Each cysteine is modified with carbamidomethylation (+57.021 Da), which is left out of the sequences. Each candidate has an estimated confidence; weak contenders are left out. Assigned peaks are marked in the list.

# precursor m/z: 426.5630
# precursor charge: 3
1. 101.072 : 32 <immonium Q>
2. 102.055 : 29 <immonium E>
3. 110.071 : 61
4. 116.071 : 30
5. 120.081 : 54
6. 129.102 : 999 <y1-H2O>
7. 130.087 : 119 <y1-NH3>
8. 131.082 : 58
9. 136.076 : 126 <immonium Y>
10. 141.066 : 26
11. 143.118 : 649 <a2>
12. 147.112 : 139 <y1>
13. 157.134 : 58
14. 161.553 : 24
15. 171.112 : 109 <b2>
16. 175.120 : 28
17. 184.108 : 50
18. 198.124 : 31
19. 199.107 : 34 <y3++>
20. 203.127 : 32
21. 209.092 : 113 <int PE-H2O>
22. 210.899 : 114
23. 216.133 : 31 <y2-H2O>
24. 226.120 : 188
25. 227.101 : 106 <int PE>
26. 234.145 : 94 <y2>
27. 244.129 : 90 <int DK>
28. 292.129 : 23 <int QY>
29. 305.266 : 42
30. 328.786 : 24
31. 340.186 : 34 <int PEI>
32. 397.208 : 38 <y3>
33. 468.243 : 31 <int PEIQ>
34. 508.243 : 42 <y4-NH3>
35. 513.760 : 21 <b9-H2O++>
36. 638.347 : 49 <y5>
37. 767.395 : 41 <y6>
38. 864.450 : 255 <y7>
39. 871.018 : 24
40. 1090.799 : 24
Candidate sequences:
  AVDKPEIQYSK: confident, 99%
Theoretical neutral mass: 1276.6663 Da
Error: +0.7 ppm
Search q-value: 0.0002
Taxon: Cupriavidus necator
Measured neutral mass: 1276.667 Da

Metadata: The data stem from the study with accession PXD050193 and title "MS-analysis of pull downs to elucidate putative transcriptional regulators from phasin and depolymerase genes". Taxon: Cupriavidus necator H16. Experimental condition: strain: Re2058/pCB113 (derived from H16); material: promoter pull-down eluate from crude protein extract; medium: mineral salts medium with canola oil and urea; treatment: promoter DNA pull-down. The proteins had been digested by trypsin. Acquisition was done on Q Exactive HF. Multiply charged fragments may be listed at their singly charged m/z, since the data were charge-deconvoluted.